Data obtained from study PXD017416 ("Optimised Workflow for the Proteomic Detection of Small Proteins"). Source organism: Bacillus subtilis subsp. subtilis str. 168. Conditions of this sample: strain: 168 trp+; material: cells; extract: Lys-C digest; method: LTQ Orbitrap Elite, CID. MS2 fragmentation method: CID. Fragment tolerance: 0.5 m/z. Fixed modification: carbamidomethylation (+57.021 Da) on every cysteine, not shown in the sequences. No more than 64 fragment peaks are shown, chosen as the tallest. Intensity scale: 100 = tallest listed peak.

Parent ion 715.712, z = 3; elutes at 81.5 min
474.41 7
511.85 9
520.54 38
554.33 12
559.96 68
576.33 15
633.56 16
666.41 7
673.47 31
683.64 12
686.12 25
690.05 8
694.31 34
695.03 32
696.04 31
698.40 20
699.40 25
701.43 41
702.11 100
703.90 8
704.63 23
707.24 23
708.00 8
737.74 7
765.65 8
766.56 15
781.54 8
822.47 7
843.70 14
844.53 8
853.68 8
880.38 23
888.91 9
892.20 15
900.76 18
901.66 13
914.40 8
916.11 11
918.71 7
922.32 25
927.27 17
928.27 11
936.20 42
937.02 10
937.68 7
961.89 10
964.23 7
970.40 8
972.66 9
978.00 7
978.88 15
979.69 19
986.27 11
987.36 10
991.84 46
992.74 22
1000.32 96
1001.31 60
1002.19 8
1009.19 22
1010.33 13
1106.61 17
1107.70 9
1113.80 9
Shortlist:
- [Carbamyl]-YFDGRVVPENPRIVNAQK (0.50)
Fragment ions: 520.54 -> y9++ | 559.96 -> y15+++ | 633.56 -> y11++ | 737.74 -> b12++ | 781.54 -> b6+ | 843.70 -> b14++ | 880.38 -> b7+ | 900.76 -> b15++ | 936.20 -> b16++ | 970.40 -> y17++ | 1000.32 -> b17++ | 1106.61 -> b9+ | 1107.70 -> b9+ isotope